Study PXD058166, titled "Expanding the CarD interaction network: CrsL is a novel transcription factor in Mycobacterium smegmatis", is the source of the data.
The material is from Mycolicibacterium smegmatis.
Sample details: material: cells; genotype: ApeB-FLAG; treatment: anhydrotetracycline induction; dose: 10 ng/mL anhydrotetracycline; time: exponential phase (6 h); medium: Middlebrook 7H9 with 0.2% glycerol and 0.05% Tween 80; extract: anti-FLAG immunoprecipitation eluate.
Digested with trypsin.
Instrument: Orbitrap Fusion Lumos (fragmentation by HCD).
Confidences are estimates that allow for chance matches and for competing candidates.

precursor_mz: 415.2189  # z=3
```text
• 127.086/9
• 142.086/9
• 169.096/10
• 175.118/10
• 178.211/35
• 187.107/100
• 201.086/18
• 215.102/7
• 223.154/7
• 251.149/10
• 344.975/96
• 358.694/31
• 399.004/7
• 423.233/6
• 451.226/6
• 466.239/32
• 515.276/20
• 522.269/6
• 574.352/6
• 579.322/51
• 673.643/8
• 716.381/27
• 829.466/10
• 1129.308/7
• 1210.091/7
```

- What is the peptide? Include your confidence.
  DVAELHLYQR
Posterior probability: 99%
Alternatives: none found

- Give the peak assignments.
  187.107 is a2, 579.322 is y4, 466.239 is y3, 358.694 is y5²⁺, 716.381 is y5, 515.276 is y8²⁺, 201.086 is internal AE, 829.466 is y6, 251.149 is internal LH, 175.118 is y1, 223.154 is internal LH-CO, 215.102 is b2, 451.226 is internal AELH

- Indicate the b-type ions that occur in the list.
  b2.